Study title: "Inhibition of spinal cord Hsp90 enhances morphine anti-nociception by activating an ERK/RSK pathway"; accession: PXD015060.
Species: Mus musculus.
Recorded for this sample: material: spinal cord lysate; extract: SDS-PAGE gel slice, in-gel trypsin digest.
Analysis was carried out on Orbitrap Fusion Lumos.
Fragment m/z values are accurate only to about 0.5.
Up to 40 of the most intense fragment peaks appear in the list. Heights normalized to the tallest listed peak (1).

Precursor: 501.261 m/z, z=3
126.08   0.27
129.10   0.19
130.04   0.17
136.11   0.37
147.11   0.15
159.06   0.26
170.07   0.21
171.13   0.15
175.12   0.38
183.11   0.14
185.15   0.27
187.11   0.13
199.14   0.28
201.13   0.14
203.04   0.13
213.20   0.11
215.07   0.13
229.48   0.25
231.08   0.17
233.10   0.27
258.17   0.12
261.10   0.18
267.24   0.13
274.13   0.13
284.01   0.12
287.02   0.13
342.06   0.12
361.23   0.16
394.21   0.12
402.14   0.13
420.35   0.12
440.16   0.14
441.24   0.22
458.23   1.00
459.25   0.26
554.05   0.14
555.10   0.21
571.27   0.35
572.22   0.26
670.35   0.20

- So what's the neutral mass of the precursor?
  1500.761 Da, from (m/z − 1.00728) × 3.

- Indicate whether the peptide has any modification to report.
  Yes, record acetylation on K5.

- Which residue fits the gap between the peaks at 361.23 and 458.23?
  Observed 97.00, residue mass 97.05, matched to proline (P).

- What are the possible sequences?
  DDNGK[+42.0106]PYVLPSVR
Est. probability: 99%

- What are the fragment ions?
  y1 at 175.12 | y2 at 274.13 | y3 at 361.23 | y4 at 458.23 | y6 at 670.35 | b2 at 231.08 | b4 at 402.14 | y4-NH3 at 441.24 | a2 at 203.04 | y5 or b10++ at 571.27 | immonium Y at 136.11 | y4 M+1 at 459.25

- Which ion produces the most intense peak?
  The peak at m/z 458.23 is the ion y4, which here means the last 4 residues (PSVR), charge 1+.

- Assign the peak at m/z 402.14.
  The peak at m/z 402.14 is b4: the first 4 residues (DDNG), charge 1+.

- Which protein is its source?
  Aspartate aminotransferase, mitochondrial (Got2, P05202), residues 69 to 81.